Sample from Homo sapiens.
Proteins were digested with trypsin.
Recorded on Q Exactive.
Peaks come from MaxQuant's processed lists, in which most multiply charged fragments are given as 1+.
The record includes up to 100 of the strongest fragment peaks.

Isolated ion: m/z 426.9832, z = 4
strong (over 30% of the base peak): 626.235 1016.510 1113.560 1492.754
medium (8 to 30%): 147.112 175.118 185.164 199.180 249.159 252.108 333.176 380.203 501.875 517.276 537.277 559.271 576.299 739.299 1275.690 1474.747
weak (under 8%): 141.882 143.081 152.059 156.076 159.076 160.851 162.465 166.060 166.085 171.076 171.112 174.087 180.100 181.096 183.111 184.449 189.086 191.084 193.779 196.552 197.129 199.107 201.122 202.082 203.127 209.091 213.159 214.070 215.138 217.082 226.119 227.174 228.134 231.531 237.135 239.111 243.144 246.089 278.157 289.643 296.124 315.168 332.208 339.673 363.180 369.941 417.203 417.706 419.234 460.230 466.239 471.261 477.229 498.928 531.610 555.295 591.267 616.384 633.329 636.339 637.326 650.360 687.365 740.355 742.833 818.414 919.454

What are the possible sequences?
LVHNKPPTMKPEGEK (prob. 99%)

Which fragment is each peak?
147.11 → y1
171.11 → int. PT-CO
181.10 → int. PT-H2O
185.16 → a2
199.11 → int. PT
213.16 → b2
237.14 → int. VH
243.14 → int. NK
252.11 → int. HN
315.17 → y3-H2O
332.21 → b3-H2O
333.18 → y3
380.20 → int. HNK
460.23 → y8++
555.30 → int. PPTMK
559.27 → y5
687.37 → y6
818.41 → y7
919.45 → y8
1016.51 → y9
1113.56 → y10
1474.75 → y13-H2O
1492.75 → y13